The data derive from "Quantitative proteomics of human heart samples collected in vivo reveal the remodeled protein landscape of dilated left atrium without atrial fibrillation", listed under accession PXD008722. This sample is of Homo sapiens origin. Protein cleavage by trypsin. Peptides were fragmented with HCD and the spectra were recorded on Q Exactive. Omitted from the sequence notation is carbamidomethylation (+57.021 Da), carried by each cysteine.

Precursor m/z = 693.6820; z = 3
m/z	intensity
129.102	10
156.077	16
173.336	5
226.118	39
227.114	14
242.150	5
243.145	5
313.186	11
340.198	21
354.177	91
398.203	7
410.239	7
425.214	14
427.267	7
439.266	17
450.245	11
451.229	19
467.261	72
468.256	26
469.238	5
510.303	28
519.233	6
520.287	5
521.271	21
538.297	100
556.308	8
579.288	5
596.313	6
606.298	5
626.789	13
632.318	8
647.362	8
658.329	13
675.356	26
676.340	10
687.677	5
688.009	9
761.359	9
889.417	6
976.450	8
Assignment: FSRLPSKADTSQEICSPR
Match probability: 90%
Alternatives: n/a
Modifications: only the fixed ones; Chemical formula: C87H143N27O30S; Monoisotopic mass: 2078.0215 Da; Cleavages seen: 5 of 17; Taxon: Homo sapiens; Precursor neutral mass: 2078.024 Da; Stretches of unproven order: F1-T10, C15-R18
Peak assignments:
129.102	10	?
156.077	16	?
173.336	5	?
226.118	39	?
227.114	14	?
242.150	5	?
243.145	5	?
313.186	11	?
340.198	21	?
354.177	91	?
398.203	7	?
410.239	7	?
425.214	14	?
427.267	7	?
439.266	17	?
450.245	11	?
451.229	19	?
467.261	72	?
468.256	26	?
469.238	5	?
510.303	28	?
519.233	6	y4+
520.287	5	?
521.271	21	?
538.297	100	?
556.308	8	?
579.288	5	?
596.313	6	?
606.298	5	?
626.789	13	?
632.318	8	y5+
647.362	8	?
658.329	13	?
675.356	26	?
676.340	10	?
687.677	5	p-H2O+++
688.009	9	p-NH3+++
761.359	9	y6+
889.417	6	y7+
976.450	8	y8+